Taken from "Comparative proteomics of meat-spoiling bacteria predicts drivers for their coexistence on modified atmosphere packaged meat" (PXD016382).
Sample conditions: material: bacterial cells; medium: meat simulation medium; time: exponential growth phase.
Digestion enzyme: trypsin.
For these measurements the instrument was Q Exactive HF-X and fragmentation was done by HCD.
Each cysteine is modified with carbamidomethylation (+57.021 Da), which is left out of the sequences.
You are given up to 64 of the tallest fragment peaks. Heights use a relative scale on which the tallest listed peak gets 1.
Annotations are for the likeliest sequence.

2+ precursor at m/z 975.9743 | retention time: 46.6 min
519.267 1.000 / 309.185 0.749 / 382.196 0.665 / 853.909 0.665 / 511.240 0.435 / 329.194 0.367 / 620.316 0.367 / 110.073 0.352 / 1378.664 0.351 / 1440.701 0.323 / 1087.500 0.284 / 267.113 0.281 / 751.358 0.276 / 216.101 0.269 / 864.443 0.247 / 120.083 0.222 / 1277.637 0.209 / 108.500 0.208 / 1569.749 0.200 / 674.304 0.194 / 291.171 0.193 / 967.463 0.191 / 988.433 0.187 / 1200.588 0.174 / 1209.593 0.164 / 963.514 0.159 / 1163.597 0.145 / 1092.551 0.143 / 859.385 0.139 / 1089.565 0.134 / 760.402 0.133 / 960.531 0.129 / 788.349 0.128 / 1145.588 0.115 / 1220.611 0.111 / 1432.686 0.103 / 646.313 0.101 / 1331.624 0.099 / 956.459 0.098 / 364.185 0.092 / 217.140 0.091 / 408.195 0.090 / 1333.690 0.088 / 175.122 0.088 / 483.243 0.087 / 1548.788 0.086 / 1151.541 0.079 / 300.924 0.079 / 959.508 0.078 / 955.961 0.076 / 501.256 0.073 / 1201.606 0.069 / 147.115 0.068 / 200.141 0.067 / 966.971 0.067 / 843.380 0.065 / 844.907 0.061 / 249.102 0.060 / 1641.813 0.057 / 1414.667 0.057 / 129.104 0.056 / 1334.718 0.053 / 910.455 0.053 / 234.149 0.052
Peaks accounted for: 110.073 imm(H); 129.104 y1-H2O; 147.115 y1; 217.140 a2; 234.149 y2; 249.102 int. HE-H2O; 267.113 int. HE; 291.171 y3; 364.185 b3-H2O; 382.196 b3; 483.243 a4; 501.256 y5-H2O; 511.240 b4; 519.267 y5; 620.316 y6; 646.313 a5; 674.304 b5; 751.358 y7; 788.349 b6; 844.907 y15-H2O++; 853.909 y15++; 859.385 b7; 864.443 y8; 910.455 y16++; 963.514 y9; 966.971 precursor-H2O++; 967.463 precursor-NH3++; 988.433 b8; 1087.500 b9; 1092.551 y10; 1145.588 y11-H2O; 1163.597 y11; 1200.588 b10; 1277.637 y12; 1331.624 b11; 1414.667 b12-H2O; 1432.686 b12; 1440.701 y13; 1569.749 y14
Leading candidate: MLHEYNAEVIMTPMGSK (confidence 0.99)
Mods: none
Calculated monoisotopic mass: 1949.9049 Da
Explained intensity: 68%
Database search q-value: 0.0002
Organism: Carnobacterium divergens
Observed mass: 1949.934 Da